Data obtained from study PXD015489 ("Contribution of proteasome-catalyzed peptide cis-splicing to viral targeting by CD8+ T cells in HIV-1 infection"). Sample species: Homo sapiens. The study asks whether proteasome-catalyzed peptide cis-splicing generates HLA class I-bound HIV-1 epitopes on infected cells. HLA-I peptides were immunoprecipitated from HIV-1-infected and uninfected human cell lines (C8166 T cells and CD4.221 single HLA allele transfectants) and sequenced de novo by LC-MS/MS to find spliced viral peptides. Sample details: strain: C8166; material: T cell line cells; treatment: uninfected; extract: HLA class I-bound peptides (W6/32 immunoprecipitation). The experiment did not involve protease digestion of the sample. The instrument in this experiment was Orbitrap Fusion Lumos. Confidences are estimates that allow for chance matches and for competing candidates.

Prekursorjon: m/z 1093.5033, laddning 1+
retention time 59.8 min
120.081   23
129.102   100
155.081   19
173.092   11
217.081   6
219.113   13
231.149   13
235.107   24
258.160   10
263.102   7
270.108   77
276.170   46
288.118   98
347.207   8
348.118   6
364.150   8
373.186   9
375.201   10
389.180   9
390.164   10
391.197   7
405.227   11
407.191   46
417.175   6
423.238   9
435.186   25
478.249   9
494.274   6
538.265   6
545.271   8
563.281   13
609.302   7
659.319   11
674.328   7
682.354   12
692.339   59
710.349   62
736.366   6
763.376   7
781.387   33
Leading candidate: ATDFKFAMY
Match probability: 99%
PTMs: none; Calculated monoisotopic mass: 1092.4950 Da; Explained intensity: 66%; Backbone bonds with an ion: 6 of 8; Protein's organism: Homo sapiens; Order not fixed by the main ion series: A1-T2, M8-Y9
Identified fragments: 120.081 imm F | 173.092 b2 | 217.081 internal TD | 219.113 internal FA | 235.107 internal DF-28 | 263.102 internal DF | 276.170 internal FK | 288.118 b3 | 347.207 internal KFA | 364.150 internal TDF | 391.197 internal DFK | 407.191 a4 | 417.175 b4-18 | 423.238 internal FKF | 435.186 b4 | 478.249 internal KFAM | 494.274 internal FKFA | 538.265 internal DFKF | 545.271 b5-18 | 563.281 b5 | 659.319 y5 | 682.354 a6 | 692.339 b6-18 | 710.349 b6 | 763.376 b7-18 | 781.387 b7